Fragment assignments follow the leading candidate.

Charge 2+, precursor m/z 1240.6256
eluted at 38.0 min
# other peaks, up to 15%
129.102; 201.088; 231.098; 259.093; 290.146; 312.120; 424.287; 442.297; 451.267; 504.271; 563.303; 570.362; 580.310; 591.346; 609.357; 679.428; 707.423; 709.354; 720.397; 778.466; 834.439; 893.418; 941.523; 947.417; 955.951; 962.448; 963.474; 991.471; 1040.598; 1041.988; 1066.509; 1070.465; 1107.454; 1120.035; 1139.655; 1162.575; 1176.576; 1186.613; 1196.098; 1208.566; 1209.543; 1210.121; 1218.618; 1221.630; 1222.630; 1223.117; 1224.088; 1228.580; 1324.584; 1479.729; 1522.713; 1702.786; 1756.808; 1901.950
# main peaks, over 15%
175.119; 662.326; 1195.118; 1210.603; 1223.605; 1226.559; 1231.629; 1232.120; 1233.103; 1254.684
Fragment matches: {"175.12": "y1", "231.10": "int(EE-CO)", "259.09": "int(EE)", "451.27": "y3", "570.36": "b6", "580.31": "y4", "679.43": "a7", "707.42": "b7", "709.35": "y5", "778.47": "b8", "941.52": "b9", "955.95": "y15^2", "991.47": "y16^2", "1040.60": "b10", "1041.99": "y17^2", "1120.04": "y19^2", "1139.66": "b11", "1176.58": "y20^2", "1209.54": "y9-NH3", "1226.56": "y9", "1231.63": "p-H2O^2", "1232.12": "p-NH3^2", "1254.68": "b12", "1522.71": "y12-NH3", "1702.79": "y13", "1756.81": "y14-NH3"}
Leading candidate: KLGVTAHAYVVDC(+57.02)SNREEIYR
Match probability: 0.99
Could also be: none close
Modifications: carbamidomethylation on C13 | Theoretical neutral mass: 2479.2278 Da | Precursor error: +3.6 ppm | Matched intensity: 54% | Bonds covered: 15 of 20 | Species: Homo sapiens | Precursor neutral mass: 2479.237 Da

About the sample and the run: The sample is from Homo sapiens. Experimental condition: material: liver tissue; method: LC-MS/MS, Q Exactive HF. The enzyme used for digestion was trypsin. Fragment ions were generated by HCD.